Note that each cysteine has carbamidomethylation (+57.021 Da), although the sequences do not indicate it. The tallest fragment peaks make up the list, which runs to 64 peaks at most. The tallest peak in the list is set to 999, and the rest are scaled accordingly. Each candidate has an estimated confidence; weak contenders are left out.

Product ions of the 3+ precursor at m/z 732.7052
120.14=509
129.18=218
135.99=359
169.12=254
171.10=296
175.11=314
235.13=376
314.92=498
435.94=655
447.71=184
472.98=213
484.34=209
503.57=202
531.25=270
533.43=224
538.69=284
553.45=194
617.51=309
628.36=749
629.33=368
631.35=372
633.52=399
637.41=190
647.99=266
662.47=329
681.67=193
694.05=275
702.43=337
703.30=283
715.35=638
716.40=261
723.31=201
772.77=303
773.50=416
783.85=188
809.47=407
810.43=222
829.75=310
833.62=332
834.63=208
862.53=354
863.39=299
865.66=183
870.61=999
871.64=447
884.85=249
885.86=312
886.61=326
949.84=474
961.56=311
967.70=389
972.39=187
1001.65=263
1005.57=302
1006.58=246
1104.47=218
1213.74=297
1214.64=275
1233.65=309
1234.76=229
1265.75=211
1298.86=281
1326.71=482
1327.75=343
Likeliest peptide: DFYLNRYPSGLPAAFTHAR [0.99]
Modifications: none
Formula: C102H146N28O27
Error: +1.2 ppm
Bonds covered: 13 of 18
Species: Toxoplasma gondii
Measured neutral mass: 2195.094 Da
Order not shown by the fragments: D1-F2, P8-G10, T16-A18
Explained peaks: y8 (870.61); y8++ (435.94); imm F (120.14); b11 (1326.71); y8 isotope (871.64); y7 (773.50); b6 (809.47); y17++ (967.70); a2 (235.13); y5 (631.35); imm Y (135.99); b11 isotope (1327.75); y6 (702.43); y1 (175.11); y16++ (885.86); y15++ (829.75); y14++ (772.77); b10 (1213.74); b10 isotope (1214.64); b6 isotope (810.43); y4 (484.34); y15+++ (553.45); b14++ (783.85); b7 (972.39)

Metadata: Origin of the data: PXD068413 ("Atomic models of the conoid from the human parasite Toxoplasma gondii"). The sample under study is from Toxoplasma gondii. Digest: trypsin. Instrument = Orbitrap Eclipse. Low-resolution MS/MS; allow 0.5 m/z on fragment masses.